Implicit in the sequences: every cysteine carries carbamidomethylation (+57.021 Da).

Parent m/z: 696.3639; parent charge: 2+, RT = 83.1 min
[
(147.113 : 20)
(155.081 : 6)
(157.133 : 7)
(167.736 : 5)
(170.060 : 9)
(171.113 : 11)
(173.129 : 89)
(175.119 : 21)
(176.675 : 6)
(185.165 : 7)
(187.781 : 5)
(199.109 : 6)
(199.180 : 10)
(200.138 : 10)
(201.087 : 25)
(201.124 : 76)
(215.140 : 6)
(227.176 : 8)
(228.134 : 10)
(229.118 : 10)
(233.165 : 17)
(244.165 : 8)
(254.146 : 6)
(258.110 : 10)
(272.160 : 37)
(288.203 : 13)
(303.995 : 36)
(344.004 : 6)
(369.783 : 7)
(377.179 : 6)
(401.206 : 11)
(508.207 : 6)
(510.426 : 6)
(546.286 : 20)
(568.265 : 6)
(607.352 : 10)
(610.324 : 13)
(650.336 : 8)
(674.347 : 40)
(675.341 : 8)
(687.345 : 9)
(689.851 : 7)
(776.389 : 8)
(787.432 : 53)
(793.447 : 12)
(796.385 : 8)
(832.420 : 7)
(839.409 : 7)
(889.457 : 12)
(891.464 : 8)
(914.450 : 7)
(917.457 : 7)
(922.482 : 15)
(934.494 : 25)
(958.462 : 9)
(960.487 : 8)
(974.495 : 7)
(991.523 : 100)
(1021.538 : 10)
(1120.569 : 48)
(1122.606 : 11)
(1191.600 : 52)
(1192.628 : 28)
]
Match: SLAEGFLQEELR
Confidence: 0.99
Theoretical neutral mass: 1390.7092 Da | Precursor error: +2.9 ppm | Intensity explained: 60% | Organism: Bos taurus | Measured neutral mass: 1390.713 Da | Residues the ladder does not order: S1-L2
Explained peaks:
[
(147.113 : 20) (?)
(155.081 : 6) (?)
(157.133 : 7) (?)
(167.736 : 5) (?)
(170.060 : 9) (?)
(171.113 : 11) (?)
(173.129 : 89) (a2)
(175.119 : 21) (y1)
(176.675 : 6) (?)
(185.165 : 7) (?)
(187.781 : 5) (?)
(199.109 : 6) (?)
(199.180 : 10) (?)
(200.138 : 10) (?)
(201.087 : 25) (int. AE)
(201.124 : 76) (b2)
(215.140 : 6) (?)
(227.176 : 8) (?)
(228.134 : 10) (?)
(229.118 : 10) (?)
(233.165 : 17) (?)
(244.165 : 8) (a3)
(254.146 : 6) (b3-H2O)
(258.110 : 10) (int. QE)
(272.160 : 37) (b3)
(288.203 : 13) (y2)
(303.995 : 36) (?)
(344.004 : 6) (?)
(369.783 : 7) (?)
(377.179 : 6) (?)
(401.206 : 11) (b4)
(508.207 : 6) (?)
(510.426 : 6) (?)
(546.286 : 20) (y4)
(568.265 : 6) (?)
(607.352 : 10) (?)
(610.324 : 13) (?)
(650.336 : 8) (?)
(674.347 : 40) (y5)
(675.341 : 8) (?)
(687.345 : 9) (?)
(689.851 : 7) (?)
(776.389 : 8) (?)
(787.432 : 53) (y6)
(793.447 : 12) (?)
(796.385 : 8) (?)
(832.420 : 7) (?)
(839.409 : 7) (?)
(889.457 : 12) (?)
(891.464 : 8) (?)
(914.450 : 7) (?)
(917.457 : 7) (?)
(922.482 : 15) (?)
(934.494 : 25) (y7)
(958.462 : 9) (b9-NH3)
(960.487 : 8) (?)
(974.495 : 7) (y8-NH3)
(991.523 : 100) (y8)
(1021.538 : 10) (?)
(1120.569 : 48) (y9)
(1122.606 : 11) (?)
(1191.600 : 52) (y10)
(1192.628 : 28) (?)
]

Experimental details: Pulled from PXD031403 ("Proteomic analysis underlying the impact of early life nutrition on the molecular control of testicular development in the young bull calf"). The sample was taken from Bos taurus. Experimental condition: material: testes parenchyma. Proteins were digested with trypsin. Note that the data were acquired on Q Exactive with HCD fragmentation.